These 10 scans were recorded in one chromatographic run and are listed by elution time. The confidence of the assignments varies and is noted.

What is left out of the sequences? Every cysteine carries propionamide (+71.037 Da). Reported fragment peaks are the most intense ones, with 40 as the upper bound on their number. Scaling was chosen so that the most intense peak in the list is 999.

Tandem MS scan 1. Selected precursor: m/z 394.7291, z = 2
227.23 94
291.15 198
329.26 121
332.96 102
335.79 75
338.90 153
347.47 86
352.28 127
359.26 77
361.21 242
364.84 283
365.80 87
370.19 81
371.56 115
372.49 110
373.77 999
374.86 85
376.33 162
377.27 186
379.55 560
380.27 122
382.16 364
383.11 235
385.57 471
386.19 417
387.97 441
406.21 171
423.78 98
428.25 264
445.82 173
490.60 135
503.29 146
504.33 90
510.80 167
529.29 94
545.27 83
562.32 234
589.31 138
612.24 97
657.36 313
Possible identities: no peptide assigned

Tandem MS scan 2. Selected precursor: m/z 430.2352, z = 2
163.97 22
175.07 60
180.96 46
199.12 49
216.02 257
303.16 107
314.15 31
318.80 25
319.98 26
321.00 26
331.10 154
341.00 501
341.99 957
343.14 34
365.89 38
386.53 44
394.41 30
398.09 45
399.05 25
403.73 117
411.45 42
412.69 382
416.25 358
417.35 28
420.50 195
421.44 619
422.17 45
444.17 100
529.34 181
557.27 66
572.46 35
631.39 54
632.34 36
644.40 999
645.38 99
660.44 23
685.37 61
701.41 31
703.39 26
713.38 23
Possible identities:
#1 SQDIIQR, fairly confident, 95%
Precursor mass error: -0.1 ppm
Intensity explained: 53%
Interpreted peaks: 175.07 [y1], 199.12 [b2-NH3], 216.02 [b2], 303.16 [y2 or a3], 314.15 [b3-NH3], 331.10 [b3], 416.25 [y3], 417.35 [y3 M+1], 421.44 [precursor-H2O^2], 444.17 [b4], 529.34 [y4], 557.27 [b5], 644.40 [y5], 645.38 [y5 M+1], 685.37 [b6]

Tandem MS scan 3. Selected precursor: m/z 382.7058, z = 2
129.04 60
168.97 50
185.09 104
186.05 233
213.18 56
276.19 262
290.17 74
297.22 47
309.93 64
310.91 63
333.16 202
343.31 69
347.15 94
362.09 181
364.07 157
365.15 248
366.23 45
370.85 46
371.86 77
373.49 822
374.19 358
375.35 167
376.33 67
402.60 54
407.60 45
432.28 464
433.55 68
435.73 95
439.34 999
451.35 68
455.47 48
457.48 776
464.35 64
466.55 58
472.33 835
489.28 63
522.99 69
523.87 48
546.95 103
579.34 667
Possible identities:
#1 ANFGVTR, fairly confident, 85%
Precursor mass error: -0.8 ppm
Intensity explained: 36%
Interpreted peaks: 186.05 [b2], 276.19 [y2], 290.17 [y5^2], 333.16 [b3], 347.15 [y6^2], 373.49 [precursor-H2O^2], 432.28 [y4], 489.28 [b5], 579.34 [y5]

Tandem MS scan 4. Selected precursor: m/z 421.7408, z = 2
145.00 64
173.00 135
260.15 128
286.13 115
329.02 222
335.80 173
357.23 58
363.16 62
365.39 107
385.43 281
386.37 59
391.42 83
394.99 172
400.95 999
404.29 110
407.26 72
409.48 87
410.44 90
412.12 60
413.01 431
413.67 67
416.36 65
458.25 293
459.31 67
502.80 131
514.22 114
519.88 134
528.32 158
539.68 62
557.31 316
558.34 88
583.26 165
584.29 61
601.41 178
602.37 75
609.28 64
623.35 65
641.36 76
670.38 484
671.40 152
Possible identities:
#1 TALVEGPR, leaning, 70%
Interpreted peaks: 145.00 [a2], 173.00 [b2], 286.13 [b3], 329.02 [y3], 335.80 [y6^2], 357.23 [a4], 413.01 [precursor-H2O^2], 458.25 [y4], 459.31 [y4 M+1], 514.22 [b5], 557.31 [y5], 558.34 [y5 M+1], 670.38 [y6], 671.40 [y6 M+1]

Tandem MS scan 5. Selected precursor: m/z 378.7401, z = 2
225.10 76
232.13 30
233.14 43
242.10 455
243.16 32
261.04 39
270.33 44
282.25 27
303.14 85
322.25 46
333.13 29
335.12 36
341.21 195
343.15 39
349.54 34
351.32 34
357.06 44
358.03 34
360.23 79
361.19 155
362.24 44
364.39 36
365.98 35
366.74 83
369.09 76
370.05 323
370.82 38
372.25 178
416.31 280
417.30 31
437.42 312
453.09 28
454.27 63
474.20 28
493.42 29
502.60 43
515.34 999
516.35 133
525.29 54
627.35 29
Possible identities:
#1 LQVLAGR, fairly confident, 90%
Precursor mass error: +0.4 ppm
Intensity explained: 62%
Interpreted peaks: 225.10 [b2-NH3], 232.13 [y2], 242.10 [b2], 303.14 [y3], 341.21 [b3], 370.05 [precursor-H2O^2], 416.31 [y4], 417.30 [y4 M+1], 454.27 [b4], 515.34 [y5], 516.35 [y5 M+1], 525.29 [b5]

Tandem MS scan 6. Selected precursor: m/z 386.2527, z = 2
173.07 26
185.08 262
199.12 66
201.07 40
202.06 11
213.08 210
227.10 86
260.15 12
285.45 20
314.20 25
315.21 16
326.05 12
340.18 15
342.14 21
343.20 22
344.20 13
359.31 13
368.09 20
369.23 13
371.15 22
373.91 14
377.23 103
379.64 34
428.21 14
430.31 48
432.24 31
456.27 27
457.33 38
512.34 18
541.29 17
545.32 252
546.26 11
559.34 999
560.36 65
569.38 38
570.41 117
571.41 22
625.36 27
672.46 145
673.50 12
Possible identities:
#1 VLEAVIK, fairly confident, 95%
Precursor mass error: +0.9 ppm
Intensity explained: 65%
Interpreted peaks: 185.08 [a2], 213.08 [b2], 314.20 [a3], 342.14 [b3], 377.23 [precursor-H2O^2], 430.31 [y4], 512.34 [b5], 559.34 [y5], 560.36 [y5 M+1], 625.36 [b6], 672.46 [y6], 673.50 [y6 M+1]

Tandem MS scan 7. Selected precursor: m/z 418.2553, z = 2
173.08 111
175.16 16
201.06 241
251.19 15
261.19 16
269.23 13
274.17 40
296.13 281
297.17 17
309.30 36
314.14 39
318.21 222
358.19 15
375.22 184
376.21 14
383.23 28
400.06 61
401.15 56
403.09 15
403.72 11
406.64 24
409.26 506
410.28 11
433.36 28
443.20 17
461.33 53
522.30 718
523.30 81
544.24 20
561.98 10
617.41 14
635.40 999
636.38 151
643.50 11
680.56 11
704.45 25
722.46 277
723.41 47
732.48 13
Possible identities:
#1 ISLFSIR, leaning, 80%
Interpreted peaks: 173.08 [a2], 201.06 [b2], 296.13 [b3-H2O], 309.30 [y5-H2O^2], 314.14 [b3], 318.21 [y5^2], 375.22 [y3], 376.21 [y3 M+1], 409.26 [precursor-H2O^2], 433.36 [a4], 461.33 [b4], 522.30 [y4], 523.30 [y4 M+1], 635.40 [y5], 636.38 [y5 M+1], 704.45 [y6-H2O], 722.46 [y6], 723.41 [y6 M+1]

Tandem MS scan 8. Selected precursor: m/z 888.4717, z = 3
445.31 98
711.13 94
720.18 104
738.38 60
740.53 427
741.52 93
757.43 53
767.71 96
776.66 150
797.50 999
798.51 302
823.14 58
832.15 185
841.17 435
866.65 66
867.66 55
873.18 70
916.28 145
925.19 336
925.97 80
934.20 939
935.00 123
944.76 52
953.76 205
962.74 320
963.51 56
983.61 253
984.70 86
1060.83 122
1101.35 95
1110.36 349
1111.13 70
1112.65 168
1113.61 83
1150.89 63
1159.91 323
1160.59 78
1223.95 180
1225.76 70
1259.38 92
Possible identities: unassigned

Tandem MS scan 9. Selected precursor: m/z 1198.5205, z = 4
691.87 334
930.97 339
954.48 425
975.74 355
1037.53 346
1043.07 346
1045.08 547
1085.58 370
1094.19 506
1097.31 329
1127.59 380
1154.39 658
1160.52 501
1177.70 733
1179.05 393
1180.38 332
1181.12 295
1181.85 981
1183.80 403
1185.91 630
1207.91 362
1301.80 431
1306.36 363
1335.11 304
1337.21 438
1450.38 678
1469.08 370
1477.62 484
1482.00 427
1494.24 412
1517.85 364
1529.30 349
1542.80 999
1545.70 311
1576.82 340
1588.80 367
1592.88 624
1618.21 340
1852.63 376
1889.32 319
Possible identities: unassigned

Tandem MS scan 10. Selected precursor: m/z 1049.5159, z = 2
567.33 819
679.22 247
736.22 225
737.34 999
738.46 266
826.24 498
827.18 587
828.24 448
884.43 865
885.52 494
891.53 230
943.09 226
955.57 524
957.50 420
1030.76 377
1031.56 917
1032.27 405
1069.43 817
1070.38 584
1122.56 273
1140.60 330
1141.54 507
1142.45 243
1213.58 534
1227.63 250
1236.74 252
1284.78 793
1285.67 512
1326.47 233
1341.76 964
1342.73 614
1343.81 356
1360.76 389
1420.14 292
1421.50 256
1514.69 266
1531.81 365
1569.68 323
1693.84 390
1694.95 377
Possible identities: no peptide assigned

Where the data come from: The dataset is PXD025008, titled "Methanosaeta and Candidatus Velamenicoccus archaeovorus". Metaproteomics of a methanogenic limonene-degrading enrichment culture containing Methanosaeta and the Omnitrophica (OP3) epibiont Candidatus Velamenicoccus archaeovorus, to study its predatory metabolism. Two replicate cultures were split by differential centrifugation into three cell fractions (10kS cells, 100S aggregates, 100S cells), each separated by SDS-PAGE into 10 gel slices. Sample details: run type: fraction series; organism: Methanosaeta and Candidatus Velamenicoccus archaeovorus (enrichment culture); material: cells; medium: methanogenic medium with limonene as carbon source; extract: 10 000 S pellet (10kS cells); fraction: gel slice 02. The digestion used trypsin. MS instrument: LTQ Orbitrap Velos | fragmentation: CID. Fragment m/z values are accurate only to about 0.5.